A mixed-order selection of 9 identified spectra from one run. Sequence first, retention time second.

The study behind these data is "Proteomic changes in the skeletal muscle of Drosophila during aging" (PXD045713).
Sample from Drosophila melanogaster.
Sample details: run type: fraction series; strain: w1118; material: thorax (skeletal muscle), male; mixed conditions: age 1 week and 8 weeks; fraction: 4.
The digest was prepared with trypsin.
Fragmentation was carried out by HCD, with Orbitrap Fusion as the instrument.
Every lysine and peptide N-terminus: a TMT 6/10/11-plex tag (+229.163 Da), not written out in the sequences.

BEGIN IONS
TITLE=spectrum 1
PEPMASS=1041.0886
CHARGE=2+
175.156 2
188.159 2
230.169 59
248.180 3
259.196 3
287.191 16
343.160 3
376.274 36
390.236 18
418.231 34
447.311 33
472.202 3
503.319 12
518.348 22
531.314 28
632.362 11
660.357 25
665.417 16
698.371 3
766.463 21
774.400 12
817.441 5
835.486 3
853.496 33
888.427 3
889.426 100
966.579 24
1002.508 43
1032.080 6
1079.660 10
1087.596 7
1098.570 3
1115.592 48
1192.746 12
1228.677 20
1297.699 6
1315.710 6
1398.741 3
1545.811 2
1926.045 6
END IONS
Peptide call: GMLENDLLLSTFAAK
Confidence: confident
Next best: none found
Interpreted peaks: 889.43: b6+, 230.17: tag ion, 1115.59: b8+, 1002.51: b7+, 376.27: y1+, 418.23: b2+, 447.31: y2+, 853.50: y6+, 531.31: b3+, 660.36: b4+, 966.58: y7+, 518.35: y3+, 766.46: y5+, 1228.68: b9+, 390.24: a2+, 287.19: b1+, 665.42: y4+, 1192.75: y9+, 503.32: a3+, 774.40: b5+, 632.36: a4+, 1079.66: y8+, 1087.60: a8+, 1315.71: b10+, 1032.08: prec-H2O++, 1297.70: b10-H2O+, 472.20: int LEND, 343.16: int NDL, 1098.57: b8-NH3+, 1398.74: b11-H2O+, 835.49: y6-H2O+, 259.20: a1+, 1545.81: b12-H2O+
RT (min): 133.7

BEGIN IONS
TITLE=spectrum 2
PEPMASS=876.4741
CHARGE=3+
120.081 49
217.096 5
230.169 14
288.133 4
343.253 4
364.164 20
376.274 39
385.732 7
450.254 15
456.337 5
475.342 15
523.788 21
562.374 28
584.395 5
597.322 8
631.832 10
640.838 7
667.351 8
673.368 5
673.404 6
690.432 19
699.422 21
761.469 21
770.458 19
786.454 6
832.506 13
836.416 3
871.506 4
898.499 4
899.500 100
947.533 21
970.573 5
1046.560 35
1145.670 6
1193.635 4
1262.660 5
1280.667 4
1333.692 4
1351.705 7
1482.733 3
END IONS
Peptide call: IIGADAEFFSAMVVDAAQSVK
Confidence: confident
Next best: none found
Interpreted peaks: 899.50: b7+, 120.08: imm. F, 376.27: y1+, 1046.56: b8+, 562.37: y3+, 699.42: b5+, 947.53: y7+, 761.47: y5+, 770.46: b6+, 690.43: y4+, 475.34: y2+, 230.17: tag ion, 832.51: y6+, 1351.71: b11+, 1145.67: y9+, 673.40: y4-NH3+, 584.40: b4+, 1262.66: b10-H2O+, 456.34: b2+, 1193.64: b9+, 1333.69: b11-H2O+, 343.25: b1+, 1280.67: b10+, 871.51: a7+, 1482.73: b12+
RT (min): 145.2

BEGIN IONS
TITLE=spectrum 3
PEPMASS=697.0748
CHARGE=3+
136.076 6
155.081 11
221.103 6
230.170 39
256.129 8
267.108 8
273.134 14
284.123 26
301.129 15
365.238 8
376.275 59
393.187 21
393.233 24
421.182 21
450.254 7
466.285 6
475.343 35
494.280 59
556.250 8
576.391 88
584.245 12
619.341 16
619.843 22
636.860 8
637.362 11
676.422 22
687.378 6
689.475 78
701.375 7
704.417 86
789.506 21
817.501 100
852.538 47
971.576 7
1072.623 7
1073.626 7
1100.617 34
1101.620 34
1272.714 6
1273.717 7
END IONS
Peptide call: YTPLLPGEHYITVK
Confidence: confident
Next best: none found
Interpreted peaks: 817.50: b5+, 576.39: y3+, 704.42: b4+, 689.48: y4+, 494.28: b2+, 376.28: y1+, 852.54: y5+, 230.17: tag ion, 475.34: y2+, 1101.62: y7-NH3+, 1100.62: b8+, 284.12: int PGE, 393.23: b1+, 676.42: a4+, 619.84: b9++ isotope, 421.18: int PGEH, 789.51: a5+, 619.34: b9++, 301.13: int HY, 273.13: int HY-CO, 584.25: int PGEHY, 155.08: int PG, 637.36: y9++ isotope, 636.86: y9++, 365.24: a1+, 267.11: int EH, 1273.72: y9+ isotope, 971.58: b7+, 1073.63: a8+ isotope, 1072.62: a8+, 466.29: a2+, 1272.71: y9+, 136.08: imm. Y
RT (min): 88.6

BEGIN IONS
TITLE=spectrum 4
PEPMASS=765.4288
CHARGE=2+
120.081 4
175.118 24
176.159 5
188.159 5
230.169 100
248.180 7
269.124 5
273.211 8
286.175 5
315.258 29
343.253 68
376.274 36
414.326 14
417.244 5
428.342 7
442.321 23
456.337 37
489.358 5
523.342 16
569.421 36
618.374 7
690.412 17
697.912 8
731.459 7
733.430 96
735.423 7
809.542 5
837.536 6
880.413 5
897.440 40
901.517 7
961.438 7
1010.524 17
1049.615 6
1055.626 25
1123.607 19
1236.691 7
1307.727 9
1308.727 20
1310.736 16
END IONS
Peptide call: LILPGNM(ox)EIER
Confidence: confident
Next best: none found
Interpreted peaks: 230.17: tag ion, 733.43: prec-CH4SO++, 343.25: b1+, 897.44: y8-CH4SO+, 456.34: b2+, 569.42: b3+, 315.26: a1+, 175.12: y1+, 1123.61: y10-CH4SO+, 1010.52: y9-CH4SO+, 428.34: a2+, 961.44: y8+, 837.54: b6+, 1049.62: b8-CH4SO+, 417.24: y3+, 269.12: int PGN, 809.54: a6+
RT (min): 85.7

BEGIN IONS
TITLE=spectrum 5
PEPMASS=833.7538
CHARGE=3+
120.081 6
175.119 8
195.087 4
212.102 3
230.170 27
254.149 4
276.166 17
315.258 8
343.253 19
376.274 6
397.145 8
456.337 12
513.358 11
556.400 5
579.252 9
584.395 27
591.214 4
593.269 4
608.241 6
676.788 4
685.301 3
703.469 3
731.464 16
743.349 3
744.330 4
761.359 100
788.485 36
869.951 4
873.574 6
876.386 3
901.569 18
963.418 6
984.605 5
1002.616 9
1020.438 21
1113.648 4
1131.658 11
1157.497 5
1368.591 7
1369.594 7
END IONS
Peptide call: LIGAFGLTEPNHGSDPAGMETR
Confidence: confident
Next best: none found
Interpreted peaks: 761.36: y7+, 788.49: b6+, 230.17: tag ion, 584.40: b4+, 1020.44: y10+, 343.25: b1+, 901.57: b7+, 276.17: y2+, 731.46: b5+, 456.34: b2+, 1131.66: b9+, 513.36: b3+, 1002.62: b8+, 579.25: y11++, 175.12: y1+, 315.26: a1+, 397.15: int HGSD, 1369.59: y13+ isotope, 1368.59: y13+, 963.42: y9+, 120.08: imm. F, 873.57: a7+, 608.24: int PNHGSD, 984.61: b8-H2O+, 1157.50: y11+, 556.40: a4+, 1113.65: b9-H2O+, 593.27: y5+, 195.09: int HG, 869.95: b15++, 744.33: y7-NH3+, 876.39: y8+, 212.10: int PN, 743.35: y7-H2O+, 703.47: a5+
RT (min): 87.5

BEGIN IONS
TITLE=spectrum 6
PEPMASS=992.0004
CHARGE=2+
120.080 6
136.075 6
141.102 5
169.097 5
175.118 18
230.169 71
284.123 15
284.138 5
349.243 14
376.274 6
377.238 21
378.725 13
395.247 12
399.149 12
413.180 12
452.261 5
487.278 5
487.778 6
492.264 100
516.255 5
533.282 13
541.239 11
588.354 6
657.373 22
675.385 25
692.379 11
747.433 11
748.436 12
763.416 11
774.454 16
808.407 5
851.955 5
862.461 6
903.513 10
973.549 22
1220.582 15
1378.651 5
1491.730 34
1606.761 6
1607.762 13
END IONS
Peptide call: FDLSAPWEQFPNFR
Confidence: confident
Next best: none found
Interpreted peaks: 492.26: b2+, 230.17: tag ion, 1491.73: y12+, 377.24: b1+, 175.12: y1+, 1220.58: y9+, 349.24: a1+, 533.28: y4+, 413.18: int PWE, 763.42: b5+, 692.38: b4+, 541.24: int PWEQ, 120.08: imm. F, 1606.76: y13+, 169.10: int AP, 1378.65: y11+, 284.14: int PW, 141.10: int AP-CO, 808.41: y6+, 516.26: y4-NH3+
RT (min): 128.5

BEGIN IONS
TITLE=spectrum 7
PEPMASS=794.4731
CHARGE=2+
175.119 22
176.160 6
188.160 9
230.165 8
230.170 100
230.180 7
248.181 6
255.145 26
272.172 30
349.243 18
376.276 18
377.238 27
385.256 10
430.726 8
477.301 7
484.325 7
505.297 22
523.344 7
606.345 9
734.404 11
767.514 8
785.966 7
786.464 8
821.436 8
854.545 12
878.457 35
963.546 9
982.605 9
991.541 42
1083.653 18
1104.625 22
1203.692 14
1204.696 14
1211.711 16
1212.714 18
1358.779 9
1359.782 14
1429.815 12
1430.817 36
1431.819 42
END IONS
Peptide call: FQTQSGIIVIPR
Confidence: confident
Next best: none found
Interpreted peaks: 230.17: tag ion, 991.54: b7+, 878.46: b6+, 272.17: y2+, 377.24: b1+, 255.15: y2-NH3+, 505.30: b2+, 1104.63: b8+, 175.12: y1+, 1212.71: y11+ isotope, 349.24: a1+, 1083.65: y10+, 1211.71: y11+, 1204.70: b9+ isotope, 1203.69: b9+, 854.55: y8+, 734.40: b4+, 385.26: y3+, 606.35: b3+, 982.61: y9+, 963.55: a7+, 786.46: prec-NH3++ isotope, 821.44: b5+, 767.51: y7+, 785.97: prec-NH3++, 477.30: a2+, 484.33: y4+
RT (min): 87.6

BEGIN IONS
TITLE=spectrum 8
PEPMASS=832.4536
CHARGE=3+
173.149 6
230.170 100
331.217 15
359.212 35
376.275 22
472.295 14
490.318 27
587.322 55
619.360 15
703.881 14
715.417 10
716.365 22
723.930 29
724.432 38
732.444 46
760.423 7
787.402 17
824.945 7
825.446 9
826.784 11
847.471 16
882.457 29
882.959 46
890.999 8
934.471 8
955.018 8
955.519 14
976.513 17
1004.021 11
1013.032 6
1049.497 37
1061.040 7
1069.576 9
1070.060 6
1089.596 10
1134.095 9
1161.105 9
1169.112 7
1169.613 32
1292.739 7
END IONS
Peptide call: ELDEAFDKIEDLENK
Confidence: confident
Next best: none found
Interpreted peaks: 230.17: tag ion, 587.32: b3+, 732.44: y4+, 882.96: b11++ isotope, 724.43: y8++ isotope, 1049.50: b7+, 359.21: b1+, 723.93: y8++, 882.46: b11++, 490.32: y2+, 716.37: b4+, 376.28: y1+, 976.51: y6+, 787.40: b5+, 847.47: y5+, 619.36: y3+, 331.22: a1+, 703.88: b8++, 955.52: y12++ isotope, 472.30: b2+, 1004.02: y13-NH3++, 826.78: prec-NH3+++, 715.42: y4-NH3+, 1089.60: y7+, 825.45: b10++ isotope, 934.47: b6+, 955.02: y12++, 760.42: b9++, 824.95: b10++
RT (min): 110.7

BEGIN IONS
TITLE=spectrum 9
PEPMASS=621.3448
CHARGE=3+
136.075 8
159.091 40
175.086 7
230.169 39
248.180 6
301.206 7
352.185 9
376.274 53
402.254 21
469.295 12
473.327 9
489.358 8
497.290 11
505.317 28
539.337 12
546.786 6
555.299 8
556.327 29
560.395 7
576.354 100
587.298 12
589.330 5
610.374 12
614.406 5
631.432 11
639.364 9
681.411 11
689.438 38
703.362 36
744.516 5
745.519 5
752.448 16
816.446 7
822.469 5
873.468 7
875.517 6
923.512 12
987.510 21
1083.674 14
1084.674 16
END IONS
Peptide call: ATPGM(ox)LGNWIAEK
Confidence: confident
Next best: none found
Interpreted peaks: 576.35: y3+, 376.27: y1+, 159.09: imm. W, 230.17: tag ion, 689.44: y4+, 703.36: b5+, 556.33: b4+, 505.32: y2+, 987.51: b8+, 402.25: b2+, 752.45: b6-CH4SO+, 923.51: b8-CH4SO+, 639.36: b5-CH4SO+, 816.45: b6+, 301.21: b1+, 873.47: b7+, 875.52: y5+
RT (min): 95.6